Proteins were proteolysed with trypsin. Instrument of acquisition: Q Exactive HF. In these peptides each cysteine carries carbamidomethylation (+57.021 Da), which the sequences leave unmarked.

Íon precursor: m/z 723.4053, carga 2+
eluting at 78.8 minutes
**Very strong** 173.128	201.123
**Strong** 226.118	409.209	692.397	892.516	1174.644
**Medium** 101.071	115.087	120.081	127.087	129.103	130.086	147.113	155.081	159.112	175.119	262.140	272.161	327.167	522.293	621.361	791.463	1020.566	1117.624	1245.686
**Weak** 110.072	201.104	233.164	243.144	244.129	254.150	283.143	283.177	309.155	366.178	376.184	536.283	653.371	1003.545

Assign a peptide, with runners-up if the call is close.
SLAGPQTVAVIFDK
Estimated probability: 99%
Also possible: n/a

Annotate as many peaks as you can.
101.071 imm(Q), 120.081 imm(F), 127.087 GP-28 internal, 129.103 y1-18, 130.086 y1-17, 147.113 y1, 155.081 GP internal, 173.128 a2, 201.123 b2, 226.118 PQ internal, 244.129 y2-18, 254.150 b3-18, 262.140 y2, 272.161 b3, 309.155 PQT-18 internal, 327.167 PQT internal, 376.184 IFD internal, 409.209 y3, 522.293 y4, 536.283 b6-18, 621.361 y5, 692.397 y6, 791.463 y7, 892.516 y8, 1003.545 y9-17, 1020.566 y9, 1117.624 y10, 1174.644 y11, 1245.686 y12

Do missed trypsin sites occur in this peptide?
Missed cleavages: none.